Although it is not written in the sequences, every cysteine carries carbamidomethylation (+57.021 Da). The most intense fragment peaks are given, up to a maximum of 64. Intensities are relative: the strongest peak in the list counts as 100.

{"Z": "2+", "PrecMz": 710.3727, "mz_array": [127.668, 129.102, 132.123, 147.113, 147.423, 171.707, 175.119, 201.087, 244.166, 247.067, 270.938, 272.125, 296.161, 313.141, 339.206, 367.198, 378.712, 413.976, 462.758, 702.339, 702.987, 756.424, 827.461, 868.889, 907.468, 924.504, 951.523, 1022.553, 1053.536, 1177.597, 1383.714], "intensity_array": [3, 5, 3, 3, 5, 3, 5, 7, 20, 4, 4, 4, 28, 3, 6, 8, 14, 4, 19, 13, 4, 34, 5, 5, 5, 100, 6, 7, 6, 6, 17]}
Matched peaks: 175.119 = y1 +R, 756.424 = y6, 378.712 = y6²⁺, 827.461 = y7 +A, 924.504 = y8 +P, 462.758 = y8²⁺, 1053.536 = y9 +E, 296.161 = b3 +[Gln->pyro-Glu]-QLA, 367.198 = b4 +A, 907.468 = y8-NH3, 1177.597 = y11-H2O, 339.206 = a4, 201.087 = int(AE), 272.125 = int(AAE)
Best hit: [Gln->pyro-Glu]-QLAAEPAPHALYR - 99%
Modified residues: cyclisation to pyroglutamate on the N-terminus
Monoisotopic mass: 1418.7306 Da
Explained intensity: 70%
Bond coverage: 6 of 12
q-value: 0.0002
Residues whose order the peaks leave open: Q1-A3, P8-Y12

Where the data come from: Species listed for the study: Spodoptera frugiperda and Trichoplusia ni. The sample: strain: High Five; material: cells; extract: tryptic peptides, high pH reversed-phase prefractionated; method: MaxQuant Andromeda peak list, HCD FTMS. Cleaved with trypsin. Fragments with a clear isotope pattern were recalculated as singly charged ions.